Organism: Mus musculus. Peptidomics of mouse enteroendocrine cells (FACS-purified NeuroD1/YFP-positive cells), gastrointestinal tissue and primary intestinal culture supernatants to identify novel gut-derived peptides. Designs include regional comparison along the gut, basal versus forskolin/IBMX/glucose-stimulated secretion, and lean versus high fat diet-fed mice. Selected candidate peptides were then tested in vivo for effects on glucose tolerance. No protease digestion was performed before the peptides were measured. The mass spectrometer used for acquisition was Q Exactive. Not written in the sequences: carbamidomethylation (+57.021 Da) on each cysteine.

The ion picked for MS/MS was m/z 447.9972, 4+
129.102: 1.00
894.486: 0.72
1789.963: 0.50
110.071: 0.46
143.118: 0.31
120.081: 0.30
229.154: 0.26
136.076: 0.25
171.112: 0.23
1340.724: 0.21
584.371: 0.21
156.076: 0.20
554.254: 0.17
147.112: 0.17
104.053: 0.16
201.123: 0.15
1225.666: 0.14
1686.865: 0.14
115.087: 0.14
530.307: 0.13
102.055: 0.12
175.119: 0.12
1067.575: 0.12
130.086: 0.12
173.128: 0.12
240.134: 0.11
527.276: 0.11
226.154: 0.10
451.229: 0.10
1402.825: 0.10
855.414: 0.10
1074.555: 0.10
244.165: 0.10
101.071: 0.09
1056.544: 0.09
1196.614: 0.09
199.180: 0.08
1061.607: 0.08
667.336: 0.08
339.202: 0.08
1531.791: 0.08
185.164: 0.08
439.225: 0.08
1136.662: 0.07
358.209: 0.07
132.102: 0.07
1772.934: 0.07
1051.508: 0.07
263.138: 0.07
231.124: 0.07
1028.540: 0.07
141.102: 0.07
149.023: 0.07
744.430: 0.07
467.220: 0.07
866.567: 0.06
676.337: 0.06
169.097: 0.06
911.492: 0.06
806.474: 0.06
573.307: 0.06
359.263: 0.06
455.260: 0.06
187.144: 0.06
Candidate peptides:
1) VAVEPKHPSEMPQLVK (90%)
Modifications: none; Explained intensity: 40%; Backbone bonds with an ion: 7 of 15; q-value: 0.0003; Protein: Elongation factor-like GTPase 1 (Efl1, Q8C0D5); Residues: 620-635
Explained peaks:
| m/z | ion |
|---|---|
| 101.071 | imm. Q |
| 102.055 | imm. E |
| 104.053 | imm. M |
| 110.071 | imm. H |
| 129.102 | y1-H2O |
| 130.086 | y1-NH3 |
| 143.118 | a2 |
| 147.112 | y1 |
| 171.112 | b2 |
| 229.154 | y2-NH3 |
| 244.165 | y4(2+) |
| 339.202 | int PQL |
| 358.209 | y6(2+) |
| 359.263 | y3 |
| 584.371 | y5 |
| 676.337 | int PKHPSE |
| 1028.540 | y9 |
| 1056.544 | b10-H2O |
| 1074.555 | b10 |